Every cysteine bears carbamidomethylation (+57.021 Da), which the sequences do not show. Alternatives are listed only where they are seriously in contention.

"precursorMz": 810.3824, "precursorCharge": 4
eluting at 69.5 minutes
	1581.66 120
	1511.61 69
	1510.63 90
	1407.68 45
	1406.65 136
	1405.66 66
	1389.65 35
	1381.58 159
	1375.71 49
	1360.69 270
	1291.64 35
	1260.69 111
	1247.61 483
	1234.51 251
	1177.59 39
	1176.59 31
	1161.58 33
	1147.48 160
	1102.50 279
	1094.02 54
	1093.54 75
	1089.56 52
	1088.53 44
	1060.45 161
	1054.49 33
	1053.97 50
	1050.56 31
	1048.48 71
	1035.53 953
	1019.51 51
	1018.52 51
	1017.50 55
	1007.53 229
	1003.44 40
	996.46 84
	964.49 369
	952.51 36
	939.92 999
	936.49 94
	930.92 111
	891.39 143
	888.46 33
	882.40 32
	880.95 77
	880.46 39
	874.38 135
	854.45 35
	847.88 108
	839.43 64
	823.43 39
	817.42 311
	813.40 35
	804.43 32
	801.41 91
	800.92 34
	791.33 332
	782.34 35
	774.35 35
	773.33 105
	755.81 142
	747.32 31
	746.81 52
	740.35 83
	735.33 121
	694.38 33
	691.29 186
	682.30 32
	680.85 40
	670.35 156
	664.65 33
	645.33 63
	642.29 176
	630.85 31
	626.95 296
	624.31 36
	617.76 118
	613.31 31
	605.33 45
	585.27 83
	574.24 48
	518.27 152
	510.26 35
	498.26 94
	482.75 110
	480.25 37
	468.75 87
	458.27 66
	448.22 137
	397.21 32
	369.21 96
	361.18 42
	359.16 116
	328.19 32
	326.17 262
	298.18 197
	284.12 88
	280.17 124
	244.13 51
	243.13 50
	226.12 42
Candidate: STIRPDFFAPDLPSIAEFSSGETMGHSADR
ID confidence: secure
Molecular formula: C141H212N38O48S
Precursor mass error: -1.0 ppm
Cleavages seen: 23 of 29
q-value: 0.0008
Specificity: one end was not made by the enzyme
Explained peaks:
ion	m/z
internal LPS-H2O	280.17
internal APD	284.12
internal LPS	298.18
internal PDL	326.17
y3+	361.18
internal PSIA	369.21
internal APDL	397.21
y4+	448.22
b4+	458.27
b8++	482.75
internal PSIAE	498.26
b9++	518.27
y11++	574.24
y5+	585.27
y12++	617.76
b11++	624.31
y18+++	626.95
y6+	642.29
y19+++	664.65
b6+	670.35
b12++	680.85
y13-H2O++	682.30
y13++	691.29
y21+++	735.33
y14-H2O++	746.81
y14++	755.81
y7+	773.33
y15++	791.33
b7+	817.42
y16++	847.88
y8+	874.38
y17++	891.39
y18-H2O++	930.92
a8+	936.49
y18++	939.92
b8+	964.49
y19++	996.46
a9+	1007.53
y28+++	1017.50
b9+	1035.53
y20++	1053.97
y10+	1060.45
y21++	1102.50
y11+	1147.48
y12+	1234.51
b11+	1247.61
b12+	1360.69
y13+	1381.58
y14+	1510.63
y15+	1581.66

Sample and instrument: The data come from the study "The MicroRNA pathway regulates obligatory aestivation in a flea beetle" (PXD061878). The sample analysed here came from Psylliodes chrysocephalus. The proteins had been digested by trypsin. Peptides were fragmented with HCD and the spectra were recorded on Q Exactive.